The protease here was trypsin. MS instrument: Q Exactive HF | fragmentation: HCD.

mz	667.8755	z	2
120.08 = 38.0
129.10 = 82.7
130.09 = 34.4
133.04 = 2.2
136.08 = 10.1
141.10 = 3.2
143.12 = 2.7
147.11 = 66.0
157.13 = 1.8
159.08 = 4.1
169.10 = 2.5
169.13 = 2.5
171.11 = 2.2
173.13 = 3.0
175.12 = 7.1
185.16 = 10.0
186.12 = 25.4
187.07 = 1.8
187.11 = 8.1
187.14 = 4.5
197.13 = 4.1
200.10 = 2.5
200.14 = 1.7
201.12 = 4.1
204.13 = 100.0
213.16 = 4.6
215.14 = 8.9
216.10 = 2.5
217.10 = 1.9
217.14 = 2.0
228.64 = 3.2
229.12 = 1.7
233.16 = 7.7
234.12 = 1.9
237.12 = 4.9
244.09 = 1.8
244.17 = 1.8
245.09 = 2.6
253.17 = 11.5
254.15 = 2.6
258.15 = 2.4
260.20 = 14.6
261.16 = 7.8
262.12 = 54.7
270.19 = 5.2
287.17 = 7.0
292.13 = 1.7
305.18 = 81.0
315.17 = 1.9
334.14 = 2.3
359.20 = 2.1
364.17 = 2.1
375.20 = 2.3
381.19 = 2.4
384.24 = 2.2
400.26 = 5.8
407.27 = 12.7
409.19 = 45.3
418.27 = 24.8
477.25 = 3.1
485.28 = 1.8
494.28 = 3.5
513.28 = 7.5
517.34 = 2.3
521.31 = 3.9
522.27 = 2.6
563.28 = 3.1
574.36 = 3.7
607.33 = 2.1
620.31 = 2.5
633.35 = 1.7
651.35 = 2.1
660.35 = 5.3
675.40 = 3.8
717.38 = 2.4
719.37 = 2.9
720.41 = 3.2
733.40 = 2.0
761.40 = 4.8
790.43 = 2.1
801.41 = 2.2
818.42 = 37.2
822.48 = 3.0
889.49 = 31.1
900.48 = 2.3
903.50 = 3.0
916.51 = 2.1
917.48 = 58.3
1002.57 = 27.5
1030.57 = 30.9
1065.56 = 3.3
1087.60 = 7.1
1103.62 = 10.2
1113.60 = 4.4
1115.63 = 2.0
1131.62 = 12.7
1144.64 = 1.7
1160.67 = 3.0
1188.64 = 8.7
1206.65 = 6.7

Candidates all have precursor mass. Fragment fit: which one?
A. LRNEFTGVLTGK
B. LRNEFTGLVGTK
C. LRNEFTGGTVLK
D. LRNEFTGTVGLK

Final answer: A, LRNEFTGVLTGK. Matched b and y ions by option: 19 for A, 17 for B, 15 for C and 15 for D.

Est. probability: 99%
Peak identities:
  204.13 y_2
  129.10 y_1-18
  305.18 y_3
  147.11 y_1
  917.48 b_8
  120.08 imm F
  818.42 b_7
  130.09 y_1-17
  889.49 a_8
  1030.57 b_9
  1002.57 a_9
  186.12 y_2-18
  418.27 y_4
  1131.62 b_10
  253.17 b_2-17
  1103.62 a_10
  185.16 internal VL-28
  215.14 internal LT
  1188.64 b_11
  187.11 y_2-17
  513.28 b_4
  287.17 y_3-18
  400.26 y_4-18
  660.35 b_5
  270.19 b_2
  761.40 b_6
  213.16 internal VL
  187.14 internal LT-28
  1113.60 b_10-18
  159.08 internal TG
  197.13 internal LT-18
  675.40 y_7
  574.36 y_6
  1065.56 y_10
  822.48 y_8
  216.10 internal NE-28
  258.15 internal TGV
  517.34 y_5
  384.24 b_3
  733.40 a_6
  485.28 a_4
  244.09 internal NE